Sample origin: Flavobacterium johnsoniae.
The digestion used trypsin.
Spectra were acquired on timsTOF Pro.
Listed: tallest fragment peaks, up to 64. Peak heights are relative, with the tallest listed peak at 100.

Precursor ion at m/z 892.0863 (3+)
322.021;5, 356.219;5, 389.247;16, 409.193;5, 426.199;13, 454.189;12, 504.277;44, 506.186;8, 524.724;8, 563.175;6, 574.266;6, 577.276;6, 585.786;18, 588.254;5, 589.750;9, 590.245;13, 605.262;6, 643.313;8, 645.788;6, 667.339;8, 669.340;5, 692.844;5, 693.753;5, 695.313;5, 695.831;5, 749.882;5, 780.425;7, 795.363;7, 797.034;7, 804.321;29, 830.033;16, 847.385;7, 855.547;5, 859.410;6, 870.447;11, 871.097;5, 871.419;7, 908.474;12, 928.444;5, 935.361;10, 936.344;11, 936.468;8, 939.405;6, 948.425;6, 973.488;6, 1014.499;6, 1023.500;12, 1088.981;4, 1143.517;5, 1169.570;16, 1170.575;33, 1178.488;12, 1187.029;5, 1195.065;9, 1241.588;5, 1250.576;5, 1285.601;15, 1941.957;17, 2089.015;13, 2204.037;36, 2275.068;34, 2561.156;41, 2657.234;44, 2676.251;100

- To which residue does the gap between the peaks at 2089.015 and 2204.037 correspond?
  The difference is 115.022, which corresponds to aspartate (D), residue mass 115.027.

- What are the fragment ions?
  356.219 -> IEL internal, 389.247 -> y4, 454.189 -> b5-NH3, 504.277 -> y5, 506.186 -> DFNE internal, 577.276 -> y10-NH3^2, 585.786 -> y10^2, 643.313 -> y11^2, 667.339 -> y6, 692.844 -> y12^2, 780.425 -> y7, 804.321 -> b8, 870.447 -> y15^2, 935.361 -> b9, 1023.500 -> y9, 1170.575 -> y10, 1195.065 -> y21^2, 1285.601 -> y11, 1941.957 -> y17, 2089.015 -> y18, 2204.037 -> y19, 2275.068 -> y20, 2561.156 -> y23

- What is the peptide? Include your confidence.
  LGDNADM[Oxidation]AMIELVDFNELYN[Deamidated]GGKK 98%

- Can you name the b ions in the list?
  b8 and b9.

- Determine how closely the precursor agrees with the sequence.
  The calculated m/z equals 892.0840; accordingly, the error equals +2.6 ppm.

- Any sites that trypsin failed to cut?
  n = 1; after K23.

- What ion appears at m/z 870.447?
  The peak at m/z 870.447 belongs to y15^2, i.e. the last 15 residues (IELVDFNELYNGGKK), charge 2+.